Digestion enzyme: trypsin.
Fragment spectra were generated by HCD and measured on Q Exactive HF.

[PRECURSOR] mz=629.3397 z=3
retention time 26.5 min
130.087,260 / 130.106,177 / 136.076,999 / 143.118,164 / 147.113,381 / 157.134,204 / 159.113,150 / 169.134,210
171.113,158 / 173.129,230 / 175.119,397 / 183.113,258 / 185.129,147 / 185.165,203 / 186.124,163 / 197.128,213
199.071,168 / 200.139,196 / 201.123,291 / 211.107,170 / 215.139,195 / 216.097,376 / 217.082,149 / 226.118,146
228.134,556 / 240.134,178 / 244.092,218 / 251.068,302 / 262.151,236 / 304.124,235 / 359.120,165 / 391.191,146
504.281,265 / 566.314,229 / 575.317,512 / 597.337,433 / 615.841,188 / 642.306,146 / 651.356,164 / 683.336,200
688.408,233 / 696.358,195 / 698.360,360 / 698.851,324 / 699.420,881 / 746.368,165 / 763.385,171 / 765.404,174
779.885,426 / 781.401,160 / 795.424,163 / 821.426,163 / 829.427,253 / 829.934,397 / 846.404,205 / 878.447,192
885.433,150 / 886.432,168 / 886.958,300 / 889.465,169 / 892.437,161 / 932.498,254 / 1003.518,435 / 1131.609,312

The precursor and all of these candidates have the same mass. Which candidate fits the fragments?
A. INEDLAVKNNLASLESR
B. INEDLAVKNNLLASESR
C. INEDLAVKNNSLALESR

C, sequence INEDLAVKNNSLALESR. Matching b and y ions: 14 for A, 13 for B and 16 for C.

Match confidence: near certain, 99%
Assignments:
m/z 175.119: y(1)
m/z 200.139: a(2)
m/z 211.107: b(2)-17
m/z 228.134: b(2)
m/z 262.151: y(2)
m/z 359.120: int. NED
m/z 391.191: y(3)
m/z 504.281: y(4)
m/z 566.314: y(10)^2
m/z 575.317: y(5)
m/z 615.841: y(11)^2
m/z 651.356: y(12)^2
m/z 688.408: y(6)
m/z 765.404: y(14)^2
m/z 821.426: y(15)-17^2
m/z 829.934: y(15)^2
m/z 878.447: y(16)-17^2
m/z 886.958: y(16)^2
m/z 889.465: y(8)
m/z 1003.518: y(9)
m/z 1131.609: y(10)